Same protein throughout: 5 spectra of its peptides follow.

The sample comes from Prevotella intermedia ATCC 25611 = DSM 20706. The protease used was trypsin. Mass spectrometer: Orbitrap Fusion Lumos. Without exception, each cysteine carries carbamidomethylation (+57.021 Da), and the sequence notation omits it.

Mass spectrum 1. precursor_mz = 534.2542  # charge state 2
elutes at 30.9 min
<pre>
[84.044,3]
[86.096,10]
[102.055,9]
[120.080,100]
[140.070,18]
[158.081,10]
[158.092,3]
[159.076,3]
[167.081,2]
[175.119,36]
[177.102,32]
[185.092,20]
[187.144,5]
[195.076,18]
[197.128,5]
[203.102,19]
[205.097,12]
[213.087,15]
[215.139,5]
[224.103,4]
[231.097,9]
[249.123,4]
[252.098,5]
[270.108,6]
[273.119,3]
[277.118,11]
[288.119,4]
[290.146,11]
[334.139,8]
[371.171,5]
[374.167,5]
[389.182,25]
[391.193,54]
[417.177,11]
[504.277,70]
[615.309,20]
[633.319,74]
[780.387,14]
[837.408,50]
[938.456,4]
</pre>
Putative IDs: {"ETGFEITDR": "confident, 99%"}
Fragment assignments: immonium E-18 = 84.044, immonium L/I = 86.096, a1 = 102.055, immonium F = 120.080, y1-17 = 158.092, internal TG = 159.076, y1 = 175.119, internal GF-28 = 177.102, internal IT-28 = 187.144, internal IT-18 = 197.128, a2 = 203.102, internal GF = 205.097, b2-18 = 213.087, internal IT = 215.139, b2 = 231.097, internal FE-28 = 249.123, b3-18 = 270.108, y2-17 = 273.119, internal FE = 277.118, b3 = 288.119, y2 = 290.146, internal GFE = 334.139, y3-17 = 374.167, y3 = 391.193, b4-18 = 417.177, y4 = 504.277, y5-18 = 615.309, y5 = 633.319, y6 = 780.387, y7 = 837.408, y8 = 938.456

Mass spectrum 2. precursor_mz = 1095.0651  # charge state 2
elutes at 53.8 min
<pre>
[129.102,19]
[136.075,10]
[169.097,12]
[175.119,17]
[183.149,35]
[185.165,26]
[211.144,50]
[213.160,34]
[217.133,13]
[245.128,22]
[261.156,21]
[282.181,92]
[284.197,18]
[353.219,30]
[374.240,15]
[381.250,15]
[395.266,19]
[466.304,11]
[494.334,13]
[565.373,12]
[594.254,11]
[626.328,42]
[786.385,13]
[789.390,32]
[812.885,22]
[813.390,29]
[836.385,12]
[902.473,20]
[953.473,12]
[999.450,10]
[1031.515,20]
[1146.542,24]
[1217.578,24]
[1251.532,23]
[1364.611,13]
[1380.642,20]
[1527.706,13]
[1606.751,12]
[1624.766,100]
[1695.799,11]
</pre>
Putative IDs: {"LVAPLAPFYADELYHDLGGK": "confident, 99%"}
Fragment assignments: y1-18 = 129.102, immonium Y = 136.075, internal AP = 169.097, internal PL-28 = 183.149, a2 = 185.165, internal PL = 211.144, b2 = 213.160, internal PF-28 = 217.133, internal PF = 245.128, y3 = 261.156, internal APL = 282.181, b3 = 284.197, internal APLA = 353.219, y4 = 374.240, b4 = 381.250, b5 = 494.334, b6 = 565.373, internal PFYAD = 594.254, y6 = 626.328, y7 = 789.390, y14^2 = 812.885, y14^2+i = 813.390, y8 = 902.473, y17^2 = 953.473, y9 = 1031.515, y10 = 1146.542, y11 = 1217.578, y12 = 1380.642, y13 = 1527.706, y14-18 = 1606.751, y14 = 1624.766, y15 = 1695.799

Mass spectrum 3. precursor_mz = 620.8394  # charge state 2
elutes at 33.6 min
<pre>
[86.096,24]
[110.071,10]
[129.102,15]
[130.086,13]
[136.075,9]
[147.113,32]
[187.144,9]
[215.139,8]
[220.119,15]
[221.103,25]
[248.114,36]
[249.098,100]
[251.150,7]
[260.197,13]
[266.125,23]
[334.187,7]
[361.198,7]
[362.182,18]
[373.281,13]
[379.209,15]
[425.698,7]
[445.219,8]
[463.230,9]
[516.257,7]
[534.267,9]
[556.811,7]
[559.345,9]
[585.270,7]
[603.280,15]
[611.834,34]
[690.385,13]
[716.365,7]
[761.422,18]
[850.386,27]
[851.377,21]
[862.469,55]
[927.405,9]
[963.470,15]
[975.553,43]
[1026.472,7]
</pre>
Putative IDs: {"QHITAMADLIK": "confident, 99%"}
Fragment assignments: immonium L/I = 86.096, immonium H = 110.071, y1-18 = 129.102, y1-17 = 130.086, y1 = 147.113, internal IT-28 = 187.144, internal IT = 215.139, b2-18 = 248.114, b2-17 = 249.098, internal HI = 251.150, y2 = 260.197, b2 = 266.125, b3-18 = 361.198, b3-17 = 362.182, y3 = 373.281, b3 = 379.209, b8-18^2 = 425.698, b4-17 = 463.230, b5-17 = 534.267, y10^2 = 556.811, y5 = 559.345, p-18^2 = 611.834, y6 = 690.385, y7 = 761.422, b8-18 = 850.386, b8-17 = 851.377, y8 = 862.469, b9-18 = 963.470, y9 = 975.553

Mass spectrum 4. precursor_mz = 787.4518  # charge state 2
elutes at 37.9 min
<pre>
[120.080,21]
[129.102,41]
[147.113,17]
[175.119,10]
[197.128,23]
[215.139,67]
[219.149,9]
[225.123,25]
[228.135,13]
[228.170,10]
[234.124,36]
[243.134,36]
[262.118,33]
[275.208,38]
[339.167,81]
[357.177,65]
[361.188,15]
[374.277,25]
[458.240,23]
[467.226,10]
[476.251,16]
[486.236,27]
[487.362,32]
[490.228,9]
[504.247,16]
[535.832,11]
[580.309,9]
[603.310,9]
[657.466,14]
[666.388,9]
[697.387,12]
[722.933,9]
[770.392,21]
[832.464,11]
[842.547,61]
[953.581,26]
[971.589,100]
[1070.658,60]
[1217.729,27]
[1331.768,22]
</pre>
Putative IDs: {"ELNFVEGQGILVKK": "confident, 99%"}
Fragment assignments: immonium F = 120.080, y1-18 = 129.102, y1 = 147.113, a2 = 215.139, b2-18 = 225.123, internal LN = 228.135, internal VK = 228.170, internal NF-28 = 234.124, b2 = 243.134, internal NF = 262.118, y2 = 275.208, b3-18 = 339.167, b3 = 357.177, internal NFV = 361.188, y3 = 374.277, a4 = 476.251, b4-18 = 486.236, y4 = 487.362, internal NFVE = 490.228, b4 = 504.247, y10^2 = 535.832, b5 = 603.310, y6 = 657.466, y12^2 = 666.388, y13^2 = 722.933, y8 = 842.547, y9-18 = 953.581, y9 = 971.589, y10 = 1070.658, y11 = 1217.729, y12 = 1331.768

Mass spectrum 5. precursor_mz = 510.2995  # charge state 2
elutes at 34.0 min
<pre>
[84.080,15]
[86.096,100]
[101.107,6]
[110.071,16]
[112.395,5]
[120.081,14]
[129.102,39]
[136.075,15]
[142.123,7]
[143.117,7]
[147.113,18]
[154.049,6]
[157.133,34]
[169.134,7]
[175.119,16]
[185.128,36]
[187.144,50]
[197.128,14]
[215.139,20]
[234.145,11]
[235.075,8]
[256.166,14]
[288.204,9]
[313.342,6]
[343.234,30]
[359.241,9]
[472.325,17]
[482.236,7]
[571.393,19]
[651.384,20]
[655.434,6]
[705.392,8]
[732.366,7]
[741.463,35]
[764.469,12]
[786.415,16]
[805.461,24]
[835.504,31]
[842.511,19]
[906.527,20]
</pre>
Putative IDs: {"ITSM(+15.99)VLALR": "confident, 99%"}
Fragment assignments: immonium L/I = 86.096, y1 = 175.119, a2 = 187.144, b2-18 = 197.128, b2 = 215.139, y2 = 288.204, y3 = 359.241, y4 = 472.325, y5 = 571.393, y7-64 = 741.463, y7 = 805.461, y8-64 = 842.511

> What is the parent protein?
Isoleucine--tRNA ligase (ileS, A0AAD1BKA8).

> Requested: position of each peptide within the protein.
LVAPLAPFYADELYHDLGGK (943-962), ITSMVLALR (993-1001), QHITAMADLIK (1026-1036), ELNFVEGQGILVKK (1043-1056), ETGFEITDR (1161-1169).

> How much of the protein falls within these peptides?
The covered part amounts to 63 of 1255 residues (5%).